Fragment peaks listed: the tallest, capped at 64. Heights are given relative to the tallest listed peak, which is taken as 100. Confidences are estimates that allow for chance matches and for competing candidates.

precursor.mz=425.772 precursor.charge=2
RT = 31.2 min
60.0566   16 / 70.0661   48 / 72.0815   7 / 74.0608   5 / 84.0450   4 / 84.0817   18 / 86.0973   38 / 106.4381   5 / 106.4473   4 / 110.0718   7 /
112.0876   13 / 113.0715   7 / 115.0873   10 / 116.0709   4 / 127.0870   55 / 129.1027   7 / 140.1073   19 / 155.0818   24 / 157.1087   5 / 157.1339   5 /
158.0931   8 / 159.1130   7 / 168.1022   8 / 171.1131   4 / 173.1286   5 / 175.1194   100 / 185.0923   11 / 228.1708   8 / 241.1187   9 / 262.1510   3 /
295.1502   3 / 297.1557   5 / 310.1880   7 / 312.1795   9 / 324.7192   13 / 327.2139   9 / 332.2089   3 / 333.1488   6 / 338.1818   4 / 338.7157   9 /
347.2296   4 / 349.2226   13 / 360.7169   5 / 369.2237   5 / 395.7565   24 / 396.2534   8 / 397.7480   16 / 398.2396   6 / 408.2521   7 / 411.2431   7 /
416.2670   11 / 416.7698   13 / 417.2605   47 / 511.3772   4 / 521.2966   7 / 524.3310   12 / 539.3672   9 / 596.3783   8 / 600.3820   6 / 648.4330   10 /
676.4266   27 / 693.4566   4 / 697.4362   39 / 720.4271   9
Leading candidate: LGRLVHR, probability 0.99
Modified residues: none
Cleavages seen: 5 of 6
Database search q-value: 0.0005
Protein match: Large ribosomal subunit protein eL8 (RPL7A, P62424)
Species: Homo sapiens
Order not shown by the fragments: L1-G2
Peak assignments: immonium V at 72.0815 | immonium L/I at 86.0973 | immonium H at 110.0718 | immonium R-NH3 at 112.0876 | y1-H2O at 157.1087 | y1-NH3 at 158.0931 | b2 at 171.1131 | y1 at 175.1194 | y2-NH3 at 295.1502 | b3-NH3 at 310.1880 | y2 at 312.1795 | b3 at 327.2139 | y5-NH3++ at 332.2089 | b6++ at 338.7157 | y6-NH3++ at 360.7169 | y3 at 411.2431 | p-H2O++ at 416.7698 | p-NH3++ at 417.2605 | y4 at 524.3310 | b5 at 539.3672 | a6 at 648.4330 | b6 at 676.4266 | y6-NH3 at 720.4271

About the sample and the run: The sample analysed here came from Homo sapiens. Sample details: strain: U2OS; material: cells (histone gel bands from total extract). Peptides were produced with trypsin as the protease. Precursors were fragmented using HCD; instrument: Q Exactive HF.